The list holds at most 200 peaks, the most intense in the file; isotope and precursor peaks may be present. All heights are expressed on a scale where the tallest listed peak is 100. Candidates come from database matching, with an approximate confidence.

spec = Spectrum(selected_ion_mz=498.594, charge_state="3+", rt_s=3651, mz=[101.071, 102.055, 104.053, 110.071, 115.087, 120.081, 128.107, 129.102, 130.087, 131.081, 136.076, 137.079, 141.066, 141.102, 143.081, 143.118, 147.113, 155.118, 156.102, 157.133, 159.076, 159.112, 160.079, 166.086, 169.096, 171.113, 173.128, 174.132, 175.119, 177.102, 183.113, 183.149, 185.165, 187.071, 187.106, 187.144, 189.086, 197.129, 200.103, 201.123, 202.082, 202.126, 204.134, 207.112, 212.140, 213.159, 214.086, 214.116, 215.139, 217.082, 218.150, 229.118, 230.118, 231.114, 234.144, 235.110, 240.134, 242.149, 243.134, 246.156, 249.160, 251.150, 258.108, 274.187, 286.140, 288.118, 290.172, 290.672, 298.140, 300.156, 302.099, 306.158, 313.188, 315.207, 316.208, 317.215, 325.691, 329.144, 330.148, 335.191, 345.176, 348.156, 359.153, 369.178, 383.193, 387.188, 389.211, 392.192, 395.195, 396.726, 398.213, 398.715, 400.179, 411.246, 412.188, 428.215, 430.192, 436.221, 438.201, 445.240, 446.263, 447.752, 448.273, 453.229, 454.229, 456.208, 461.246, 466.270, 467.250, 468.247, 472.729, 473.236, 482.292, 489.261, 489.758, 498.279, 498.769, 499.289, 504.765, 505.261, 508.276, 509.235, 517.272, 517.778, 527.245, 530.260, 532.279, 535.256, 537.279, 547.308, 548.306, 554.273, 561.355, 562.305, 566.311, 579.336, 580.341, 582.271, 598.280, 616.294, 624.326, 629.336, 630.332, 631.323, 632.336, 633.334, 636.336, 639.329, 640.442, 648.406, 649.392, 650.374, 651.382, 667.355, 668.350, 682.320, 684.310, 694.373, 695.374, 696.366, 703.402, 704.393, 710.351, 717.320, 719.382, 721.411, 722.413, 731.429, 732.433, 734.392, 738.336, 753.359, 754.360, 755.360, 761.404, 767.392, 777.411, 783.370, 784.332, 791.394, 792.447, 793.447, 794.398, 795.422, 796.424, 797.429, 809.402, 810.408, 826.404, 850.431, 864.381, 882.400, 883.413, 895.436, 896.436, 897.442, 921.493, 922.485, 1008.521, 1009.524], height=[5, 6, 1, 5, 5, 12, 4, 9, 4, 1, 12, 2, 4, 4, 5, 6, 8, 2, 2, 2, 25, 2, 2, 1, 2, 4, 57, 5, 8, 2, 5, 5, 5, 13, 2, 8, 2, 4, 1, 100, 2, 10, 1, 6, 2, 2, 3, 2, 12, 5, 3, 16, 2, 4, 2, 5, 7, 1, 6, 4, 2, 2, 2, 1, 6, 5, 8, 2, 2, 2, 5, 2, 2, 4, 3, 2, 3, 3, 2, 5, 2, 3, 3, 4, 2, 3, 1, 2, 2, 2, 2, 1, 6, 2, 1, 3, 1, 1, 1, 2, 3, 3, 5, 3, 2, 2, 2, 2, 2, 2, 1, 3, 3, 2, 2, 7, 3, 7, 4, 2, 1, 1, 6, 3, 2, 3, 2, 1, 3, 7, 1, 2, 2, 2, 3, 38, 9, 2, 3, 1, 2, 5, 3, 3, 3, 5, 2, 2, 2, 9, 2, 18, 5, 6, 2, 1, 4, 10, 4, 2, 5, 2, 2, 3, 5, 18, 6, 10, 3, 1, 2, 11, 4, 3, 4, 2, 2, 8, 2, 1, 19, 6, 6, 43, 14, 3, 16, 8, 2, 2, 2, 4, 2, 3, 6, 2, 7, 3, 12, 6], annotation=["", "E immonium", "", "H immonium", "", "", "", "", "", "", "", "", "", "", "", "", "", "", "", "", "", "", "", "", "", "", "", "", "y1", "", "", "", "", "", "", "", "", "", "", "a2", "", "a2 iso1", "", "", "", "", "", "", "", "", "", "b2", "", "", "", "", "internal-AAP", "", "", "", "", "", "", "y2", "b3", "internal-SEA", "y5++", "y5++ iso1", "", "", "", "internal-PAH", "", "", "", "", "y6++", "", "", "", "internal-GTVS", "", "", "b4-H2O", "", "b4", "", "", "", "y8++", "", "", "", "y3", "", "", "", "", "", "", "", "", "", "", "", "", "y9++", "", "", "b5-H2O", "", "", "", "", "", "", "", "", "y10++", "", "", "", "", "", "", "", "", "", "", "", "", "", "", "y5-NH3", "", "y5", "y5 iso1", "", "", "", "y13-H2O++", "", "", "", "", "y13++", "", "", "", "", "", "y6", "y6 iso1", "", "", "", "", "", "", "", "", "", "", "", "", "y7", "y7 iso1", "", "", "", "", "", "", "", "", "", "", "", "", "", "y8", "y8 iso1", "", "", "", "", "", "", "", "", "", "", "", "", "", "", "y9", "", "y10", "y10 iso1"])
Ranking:
1. DLGTVSEAAAPAHVR (99%)
Modified residues: none | Monoisotopic mass: 1492.7634 Da | Intensity explained: 34% | Backbone bonds with an ion: 12 of 14 | Protein: Small ribosomal subunit protein uS9 (rpsI, Q1MIP3) | Residues: 9-23 | Organism: Rhizobium johnstonii | Precursor neutral mass: 1492.760 Da | Residues whose order the peaks leave open: D1-L2, P11-A12
Apparently also in the isolation window: DADFTEVAK (2+, m/z 498.24): y1 147.113, b2 187.071, y2 218.150, b3 302.099, y4 446.263, y5 547.308, y6 694.373, y7 809.402

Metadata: The sample was digested using trypsin. How were the spectra acquired? On Orbitrap Exploris 480, using HCD.